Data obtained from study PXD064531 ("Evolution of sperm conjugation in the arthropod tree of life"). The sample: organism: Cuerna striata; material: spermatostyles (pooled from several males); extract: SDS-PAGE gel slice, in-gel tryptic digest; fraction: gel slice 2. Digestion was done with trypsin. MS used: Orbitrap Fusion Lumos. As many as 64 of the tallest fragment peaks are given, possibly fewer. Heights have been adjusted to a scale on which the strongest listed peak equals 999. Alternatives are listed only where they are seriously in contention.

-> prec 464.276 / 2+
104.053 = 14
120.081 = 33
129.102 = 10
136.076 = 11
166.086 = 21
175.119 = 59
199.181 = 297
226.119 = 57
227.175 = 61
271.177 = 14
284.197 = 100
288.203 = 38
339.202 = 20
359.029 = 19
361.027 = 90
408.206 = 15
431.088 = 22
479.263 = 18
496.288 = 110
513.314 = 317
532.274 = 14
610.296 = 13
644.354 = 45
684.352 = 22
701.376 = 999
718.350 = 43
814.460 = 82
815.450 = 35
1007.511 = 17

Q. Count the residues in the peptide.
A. Number of residues: 8.

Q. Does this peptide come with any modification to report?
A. Negative.

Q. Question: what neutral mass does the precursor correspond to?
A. The value is 926.537 Da, the product of (m/z − 1.00728) and 2.

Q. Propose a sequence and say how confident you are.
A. LIGMPQIR
How sure: 99%

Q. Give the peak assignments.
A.
175.12 → y1+
288.20 → y2+
513.31 → y4+
644.35 → y5+
701.38 → y6+
814.46 → y7+
227.18 → b2+
284.20 → b3+
271.18 → y2-NH3+
496.29 → y4-NH3+
684.35 → y6-NH3+
199.18 → a2+
226.12 → internal-PQ
339.20 → internal-PQI
104.05 → M immonium

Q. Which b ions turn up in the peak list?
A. b2 and b3.

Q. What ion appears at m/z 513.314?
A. The peak at m/z 513.314 comes from y4+, that is, the last 4 residues (PQIR), charge 1+.

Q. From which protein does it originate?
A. Uncharacterized protein (g.25370, A0A1B6FE22, Cuerna arida), residues 188 to 195.

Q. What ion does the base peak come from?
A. The ion y6+ accounts for m/z 701.376: the last 6 residues (GMPQIR), charge 1+.